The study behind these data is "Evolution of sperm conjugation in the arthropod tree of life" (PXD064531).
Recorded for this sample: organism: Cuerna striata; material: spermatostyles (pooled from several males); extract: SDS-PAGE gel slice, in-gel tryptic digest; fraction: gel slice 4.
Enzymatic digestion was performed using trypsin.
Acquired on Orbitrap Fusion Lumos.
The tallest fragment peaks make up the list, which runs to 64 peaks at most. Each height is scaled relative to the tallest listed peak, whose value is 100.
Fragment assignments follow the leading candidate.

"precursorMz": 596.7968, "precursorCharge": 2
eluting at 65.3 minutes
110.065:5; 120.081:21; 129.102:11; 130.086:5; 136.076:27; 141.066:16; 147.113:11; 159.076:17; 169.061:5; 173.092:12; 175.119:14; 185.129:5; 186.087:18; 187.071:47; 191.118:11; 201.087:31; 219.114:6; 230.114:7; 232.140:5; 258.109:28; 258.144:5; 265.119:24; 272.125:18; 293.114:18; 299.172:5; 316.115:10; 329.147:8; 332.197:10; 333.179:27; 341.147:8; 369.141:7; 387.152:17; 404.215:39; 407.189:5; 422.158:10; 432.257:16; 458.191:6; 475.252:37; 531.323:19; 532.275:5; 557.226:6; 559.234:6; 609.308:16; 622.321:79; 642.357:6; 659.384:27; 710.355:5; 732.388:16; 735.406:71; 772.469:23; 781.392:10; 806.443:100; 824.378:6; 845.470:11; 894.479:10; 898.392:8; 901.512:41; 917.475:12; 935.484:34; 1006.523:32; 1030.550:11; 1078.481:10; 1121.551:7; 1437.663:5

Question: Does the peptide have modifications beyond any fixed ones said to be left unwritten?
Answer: No reportable modification.

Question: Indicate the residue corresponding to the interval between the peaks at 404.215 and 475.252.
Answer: The gap is 71.037, which matches alanine (A), residue mass 71.037.

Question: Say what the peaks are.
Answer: y1 +K at 147.113; y3 +GE at 333.179; y4 +A at 404.215; y5 +A at 475.252; y6 +F at 622.321; y7 +L at 735.406; y8 +A at 806.443; y9 +E at 935.484; y10 +A at 1006.523; y11 +D at 1121.551; b2 +AD at 187.071; b3 +A at 258.109; b4 +E at 387.152; b5 +A at 458.191; y1-H2O at 129.102; y1-NH3 at 130.086; y2-H2O at 258.144; y9-H2O at 917.475; b2-H2O at 169.061; b4-H2O at 369.141; a2 at 159.076; a3 at 230.114; internal AE-CO at 173.092; internal AL at 185.129; internal FA-CO at 191.118; internal AE at 201.087; internal FA at 219.114; internal AEA at 272.125; internal DAE at 316.115; internal AAGE at 329.147; internal ALF at 332.197; imm(F) at 120.081

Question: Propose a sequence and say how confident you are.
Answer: {"ADAEALFAAGEK": "very strong, 99%"}
Probably mixed in: YEELQVTVGR, 2+, precursor 597.31. Ions: y1 at 175.119; y2 at 232.140; b2 at 293.114; b3 at 422.158; y4 at 432.257; y5 at 531.323; y6 at 659.384; y7 at 772.469; y8 at 901.512; y9 at 1030.550